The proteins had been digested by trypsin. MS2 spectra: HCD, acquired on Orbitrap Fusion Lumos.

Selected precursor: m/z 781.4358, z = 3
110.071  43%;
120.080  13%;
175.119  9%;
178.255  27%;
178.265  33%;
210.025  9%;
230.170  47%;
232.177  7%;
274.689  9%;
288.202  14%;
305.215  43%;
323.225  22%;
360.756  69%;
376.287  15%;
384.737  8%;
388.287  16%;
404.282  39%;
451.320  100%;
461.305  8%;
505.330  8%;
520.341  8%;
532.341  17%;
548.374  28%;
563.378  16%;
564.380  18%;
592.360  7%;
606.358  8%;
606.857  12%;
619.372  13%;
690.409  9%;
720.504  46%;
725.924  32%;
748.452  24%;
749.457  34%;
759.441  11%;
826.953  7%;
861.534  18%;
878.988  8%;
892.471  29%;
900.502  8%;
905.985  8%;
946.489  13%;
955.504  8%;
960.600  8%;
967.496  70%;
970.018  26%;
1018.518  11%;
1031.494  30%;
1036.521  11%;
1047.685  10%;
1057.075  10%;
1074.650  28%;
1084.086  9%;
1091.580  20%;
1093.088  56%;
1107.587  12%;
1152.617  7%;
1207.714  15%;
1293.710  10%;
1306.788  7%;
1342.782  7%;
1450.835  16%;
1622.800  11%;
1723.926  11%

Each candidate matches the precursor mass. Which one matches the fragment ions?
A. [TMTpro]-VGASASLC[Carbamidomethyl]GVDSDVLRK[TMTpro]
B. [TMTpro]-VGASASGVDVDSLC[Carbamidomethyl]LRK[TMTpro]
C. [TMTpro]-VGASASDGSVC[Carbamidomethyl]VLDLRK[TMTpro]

Select C ([TMTpro]-VGASASDGSVC[Carbamidomethyl]VLDLRK[TMTpro]).

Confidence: 99%
Interpreted peaks: 305.215 -> intact tag, 360.756 -> y3++, 376.287 -> a1, 404.282 -> b1, 451.320 -> y1, 461.305 -> b2, 532.341 -> b3, 619.372 -> b4, 690.409 -> b5, 720.504 -> y3, 725.924 -> y10++, 826.953 -> y12++, 892.471 -> b7, 905.985 -> y14++, 946.489 -> b16++, 970.018 -> y16++, 1018.518 -> b9-H2O, 1036.521 -> b9, 1047.685 -> y6, 1207.714 -> y7, 1306.788 -> y8, 1450.835 -> y10, 1622.800 -> b14, 1723.926 -> y13